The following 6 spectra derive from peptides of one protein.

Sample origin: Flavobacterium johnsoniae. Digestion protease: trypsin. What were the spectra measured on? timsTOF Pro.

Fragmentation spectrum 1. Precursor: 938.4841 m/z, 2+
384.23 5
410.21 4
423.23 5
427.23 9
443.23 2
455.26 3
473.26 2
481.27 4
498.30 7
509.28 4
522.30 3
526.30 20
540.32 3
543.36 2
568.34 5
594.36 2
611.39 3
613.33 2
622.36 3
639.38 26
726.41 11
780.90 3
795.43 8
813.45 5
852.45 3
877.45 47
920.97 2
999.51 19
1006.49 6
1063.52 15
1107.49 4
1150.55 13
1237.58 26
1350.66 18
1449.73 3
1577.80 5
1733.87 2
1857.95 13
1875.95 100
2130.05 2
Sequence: AAGVQVISSGEPGSNVTFR
Chance of being right: 99%
Alternatives: n/a
Matched peaks:
423.23 → y3 +TFR
522.30 → y4 +V
877.45 → y8
1006.49 → y9 +E
1063.52 → y10 +G
1150.55 → y11 +S
1237.58 → y12 +S
1350.66 → y13 +I
1449.73 → y14 +V
1577.80 → y15 +Q
1733.87 → y17 +GV
427.23 → b5
526.30 → b6 +V
639.38 → b7 +I
726.41 → b8 +S
813.45 → b9 +S
999.51 → b11 +GE
410.21 → b5-NH3
622.36 → b7-NH3
795.43 → b9-H2O
852.45 → b10-H2O
498.30 → a6
611.39 → a7
1875.95 → p

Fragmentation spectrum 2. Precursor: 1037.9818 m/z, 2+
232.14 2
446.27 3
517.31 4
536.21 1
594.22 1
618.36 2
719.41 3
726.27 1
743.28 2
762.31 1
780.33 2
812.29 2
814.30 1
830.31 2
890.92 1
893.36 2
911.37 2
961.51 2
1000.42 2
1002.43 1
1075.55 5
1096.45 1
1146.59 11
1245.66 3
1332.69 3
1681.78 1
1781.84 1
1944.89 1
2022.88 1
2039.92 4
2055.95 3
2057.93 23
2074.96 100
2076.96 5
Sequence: MYTESMSVANNQTTATLGR
Chance of being right: 99%
Alternatives: n/a
Matched peaks:
232.14 → y2 +GR
446.27 → y4 +TL
517.31 → y5 +A
618.36 → y6 +T
719.41 → y7 +T
961.51 → y9 +NQ
1075.55 → y10 +N
1146.59 → y11 +A
1245.66 → y12 +V
1332.69 → y13 +S
890.92 → y17^2
743.28 → b6
830.31 → b7 +S
1000.42 → b9 +VA
594.22 → b5-H2O
812.29 → b7-H2O
911.37 → b8-H2O
1096.45 → b10-H2O
2074.96 → p

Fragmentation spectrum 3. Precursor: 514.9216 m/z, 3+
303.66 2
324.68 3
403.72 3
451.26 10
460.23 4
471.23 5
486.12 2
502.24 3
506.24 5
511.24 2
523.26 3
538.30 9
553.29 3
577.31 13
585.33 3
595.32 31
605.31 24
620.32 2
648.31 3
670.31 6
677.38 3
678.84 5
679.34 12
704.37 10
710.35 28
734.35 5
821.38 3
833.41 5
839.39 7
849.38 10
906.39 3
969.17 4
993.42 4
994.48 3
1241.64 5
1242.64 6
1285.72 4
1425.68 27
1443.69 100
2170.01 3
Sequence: VSDRFVEDGSYLR
Chance of being right: 99%
Alternatives: n/a
Matched peaks:
451.26 → y3 +YLR
538.30 → y4 +S
595.32 → y5 +G
710.35 → y6 +D
839.39 → y7 +E
1241.64 → y10 +RFV
678.84 → y11^2 +D
1443.69 → y12 +S
605.31 → b5
704.37 → b6 +V
833.41 → b7 +E
577.31 → y5-H2O
821.38 → y7-H2O
670.31 → y11-NH3^2
1425.68 → y12-H2O
506.24 → int(SDRF)
1242.64 → y10 iso1

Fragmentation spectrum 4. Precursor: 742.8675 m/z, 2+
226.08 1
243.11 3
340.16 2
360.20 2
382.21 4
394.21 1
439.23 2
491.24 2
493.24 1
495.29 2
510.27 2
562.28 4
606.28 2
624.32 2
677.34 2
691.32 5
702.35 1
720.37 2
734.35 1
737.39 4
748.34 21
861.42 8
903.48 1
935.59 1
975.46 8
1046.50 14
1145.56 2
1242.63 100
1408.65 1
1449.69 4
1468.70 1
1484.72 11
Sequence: NQPVANIGEAMQGR
Chance of being right: 99%
Alternatives: n/a
Matched peaks:
360.20 → y3 +QGR
491.24 → y4 +M
562.28 → y5 +A
691.32 → y6 +E
748.34 → y7 +G
861.42 → y8 +I
975.46 → y9 +N
1046.50 → y10 +A
1145.56 → y11 +V
1242.63 → y12 +P
243.11 → b2 +NQ
340.16 → b3 +P
439.23 → b4 +V
510.27 → b5 +A
737.39 → b7 +NI
677.34 → y13-NH3^2
226.08 → b2-NH3
493.24 → b5-NH3
720.37 → b7-NH3
734.35 → p-NH3^2
382.21 → int(PVAN)
495.29 → int(PVANI)

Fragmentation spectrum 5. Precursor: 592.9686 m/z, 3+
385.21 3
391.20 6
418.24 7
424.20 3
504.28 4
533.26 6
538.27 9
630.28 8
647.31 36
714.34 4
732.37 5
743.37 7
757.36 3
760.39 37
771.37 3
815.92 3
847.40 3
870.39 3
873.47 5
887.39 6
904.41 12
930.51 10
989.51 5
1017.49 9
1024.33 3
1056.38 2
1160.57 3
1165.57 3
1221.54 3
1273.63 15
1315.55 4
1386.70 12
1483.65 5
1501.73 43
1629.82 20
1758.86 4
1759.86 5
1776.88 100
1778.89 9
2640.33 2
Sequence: FKDLNNDGIINDKDR
Chance of being right: 99%
Alternatives: n/a
Matched peaks:
418.24 → y3 +KDR
533.26 → y4 +D
647.31 → y5 +N
760.39 → y6 +I
873.47 → y7 +I
930.51 → y8 +G
1273.63 → y11 +NND
1386.70 → y12 +L
1501.73 → y13 +D
1629.82 → y14 +K
391.20 → b3 +FKD
504.28 → b4 +L
732.37 → b6 +NN
847.40 → b7 +D
424.20 → b7^2
904.41 → b8 +G
1017.49 → b9 +I
630.28 → y5-NH3
743.37 → y6-NH3
887.39 → b8-NH3
989.51 → a9
1776.88 → p

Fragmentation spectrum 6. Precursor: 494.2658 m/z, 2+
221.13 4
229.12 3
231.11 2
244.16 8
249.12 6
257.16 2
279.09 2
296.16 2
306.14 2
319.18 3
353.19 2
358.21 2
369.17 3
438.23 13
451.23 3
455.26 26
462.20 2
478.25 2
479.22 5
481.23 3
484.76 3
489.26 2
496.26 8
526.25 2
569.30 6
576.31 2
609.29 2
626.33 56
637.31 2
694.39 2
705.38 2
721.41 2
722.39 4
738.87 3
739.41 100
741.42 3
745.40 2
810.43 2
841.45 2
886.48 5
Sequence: TFLGNPNPK
Chance of being right: 99%
Alternatives: n/a
Matched peaks:
244.16 → y2 +PK
358.21 → y3 +N
455.26 → y4 +P
569.30 → y5 +N
626.33 → y6 +G
739.41 → y7 +L
886.48 → y8 +F
249.12 → b2 +TF
438.23 → y4-NH3
609.29 → y6-NH3
722.39 → y7-NH3
231.11 → b2-H2O
221.13 → a2

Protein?
TonB-linked outer membrane protein, SusC/RagA family (SAMN05444388_1266, A0A1M5W982).

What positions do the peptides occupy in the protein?
NQPVANIGEAMQGR (157-170), AAGVQVISSGEPGSNVTFR (171-189), FKDLNNDGIINDKDR (844-858), TFLGNPNPK (859-867), MYTESMSVANNQTTATLGR (901-919), VSDRFVEDGSYLR (943-955).

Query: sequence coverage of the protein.
Coverage 9% (89/1023 residues).